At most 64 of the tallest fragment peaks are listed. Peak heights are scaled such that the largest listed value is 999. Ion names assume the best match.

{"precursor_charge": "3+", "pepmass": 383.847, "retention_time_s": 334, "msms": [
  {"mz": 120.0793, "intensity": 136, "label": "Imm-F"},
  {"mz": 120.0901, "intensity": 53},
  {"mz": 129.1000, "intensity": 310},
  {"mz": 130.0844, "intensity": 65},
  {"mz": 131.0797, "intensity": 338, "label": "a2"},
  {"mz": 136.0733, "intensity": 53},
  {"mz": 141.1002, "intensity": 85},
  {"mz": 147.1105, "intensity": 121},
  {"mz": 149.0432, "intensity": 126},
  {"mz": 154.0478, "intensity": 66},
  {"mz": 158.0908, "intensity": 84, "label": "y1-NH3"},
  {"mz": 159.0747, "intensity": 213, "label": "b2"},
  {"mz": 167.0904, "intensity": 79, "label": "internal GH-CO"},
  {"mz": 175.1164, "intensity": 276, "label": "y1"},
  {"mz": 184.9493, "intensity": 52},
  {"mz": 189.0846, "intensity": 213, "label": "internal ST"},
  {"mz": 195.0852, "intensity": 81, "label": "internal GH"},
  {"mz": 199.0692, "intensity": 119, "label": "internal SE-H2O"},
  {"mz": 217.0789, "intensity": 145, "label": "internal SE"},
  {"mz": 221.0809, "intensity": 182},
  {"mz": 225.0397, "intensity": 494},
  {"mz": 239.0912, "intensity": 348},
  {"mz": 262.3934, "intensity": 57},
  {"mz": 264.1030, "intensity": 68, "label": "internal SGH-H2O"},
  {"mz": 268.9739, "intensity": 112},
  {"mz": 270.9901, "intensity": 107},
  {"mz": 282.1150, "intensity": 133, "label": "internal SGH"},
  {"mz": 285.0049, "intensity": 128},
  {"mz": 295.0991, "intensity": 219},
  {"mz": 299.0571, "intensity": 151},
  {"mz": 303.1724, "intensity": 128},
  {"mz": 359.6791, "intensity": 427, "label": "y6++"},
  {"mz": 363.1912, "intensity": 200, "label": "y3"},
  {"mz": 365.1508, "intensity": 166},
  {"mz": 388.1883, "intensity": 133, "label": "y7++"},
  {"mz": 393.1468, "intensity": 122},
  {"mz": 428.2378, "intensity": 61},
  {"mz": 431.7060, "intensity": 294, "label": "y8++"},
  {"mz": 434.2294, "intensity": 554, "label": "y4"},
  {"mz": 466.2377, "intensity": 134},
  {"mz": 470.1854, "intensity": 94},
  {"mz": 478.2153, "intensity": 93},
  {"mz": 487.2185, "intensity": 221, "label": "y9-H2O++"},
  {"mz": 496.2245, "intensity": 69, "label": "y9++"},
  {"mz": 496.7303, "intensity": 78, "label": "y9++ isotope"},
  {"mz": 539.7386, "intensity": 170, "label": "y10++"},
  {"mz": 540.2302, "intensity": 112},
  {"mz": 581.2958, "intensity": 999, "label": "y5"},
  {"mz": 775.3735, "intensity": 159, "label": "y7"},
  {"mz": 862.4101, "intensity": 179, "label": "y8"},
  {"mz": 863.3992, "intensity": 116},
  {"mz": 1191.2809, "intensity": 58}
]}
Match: ASESGHFASTR
Confidence in the match: very high, 99%
Molecular formula: C47H72N16O18; Calculated monoisotopic mass: 1148.5210 Da; Backbone bonds with an ion: 9 of 10; Neutral mass: 1148.519 Da; Order not fixed by the main ion series: S9-T10

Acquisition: Organism(s): Arabidopsis thaliana. Cleaved with trypsin. Measured on Orbitrap Exploris 480 (HCD).